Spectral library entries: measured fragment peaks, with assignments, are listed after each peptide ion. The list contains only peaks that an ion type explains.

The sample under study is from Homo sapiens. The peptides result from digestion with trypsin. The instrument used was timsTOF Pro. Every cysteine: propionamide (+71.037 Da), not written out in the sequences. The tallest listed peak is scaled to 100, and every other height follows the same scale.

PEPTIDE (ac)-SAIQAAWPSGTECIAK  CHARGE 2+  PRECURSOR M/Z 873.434
976.475:100 [y9]
513.268:82 [b5]
584.305:64 [b6]
1162.556:26 [y10]
314.173:25 [b3]
1233.608:25 [y11]
442.232:18 [b4]
879.427:14 [y8]
1432.680:14 [y13]
770.379:13 [b7]
505.282:13 [y4]
1304.632:12 [y12]
958.476:7 [y9-H2O]
424.220:6 [b4-H2O]
1144.548:5 [y10-H2O]
792.393:5 [y7]
Chance of being right: 99%

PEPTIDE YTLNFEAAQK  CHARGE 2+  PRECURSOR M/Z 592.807
807.401:100 [y7]
920.483:82 [y8]
693.357:76 [y6]
1021.529:42 [y9]
546.290:41 [y5]
417.246:33 [y4]
790.374:27 [y7-NH3]
903.454:23 [y8-NH3]
346.209:22 [y3]
247.109:21 [b2-H2O]
265.119:19 [b2]
528.277:12 [y5-H2O]
258.146:10 [y2-NH3]
676.331:9 [y6-NH3]
Chance of being right: 99%